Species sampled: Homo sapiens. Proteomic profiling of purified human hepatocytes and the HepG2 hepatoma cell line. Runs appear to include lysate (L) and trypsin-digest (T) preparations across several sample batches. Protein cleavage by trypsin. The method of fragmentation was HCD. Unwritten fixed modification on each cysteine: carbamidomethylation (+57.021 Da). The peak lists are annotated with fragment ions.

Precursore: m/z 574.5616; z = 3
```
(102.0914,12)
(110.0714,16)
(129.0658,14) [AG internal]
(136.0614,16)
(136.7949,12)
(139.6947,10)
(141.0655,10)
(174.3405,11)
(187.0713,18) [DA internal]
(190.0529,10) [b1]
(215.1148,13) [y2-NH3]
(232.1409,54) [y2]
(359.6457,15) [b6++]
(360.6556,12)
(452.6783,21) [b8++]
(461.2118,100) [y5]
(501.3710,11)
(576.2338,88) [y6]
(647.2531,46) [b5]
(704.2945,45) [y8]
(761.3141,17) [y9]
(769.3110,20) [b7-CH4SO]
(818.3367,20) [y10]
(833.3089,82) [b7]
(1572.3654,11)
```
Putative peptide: (+42.01)-M(+15.99)RDADADAGGGADGGDGR [very likely, 90%]
Modifications: acetylation on the N-terminus and oxidation on M1
Calculated monoisotopic mass: 1720.6707 Da
Precursor mass error: -4.5 ppm
Bond coverage: 10 of 17
Protein: EKC/KEOPS complex subunit LAGE3 (LAGE3, Q14657)
Taxon: Homo sapiens
Residues the ladder does not order: R2-D5, G11-A12, G14-D16, G17-R18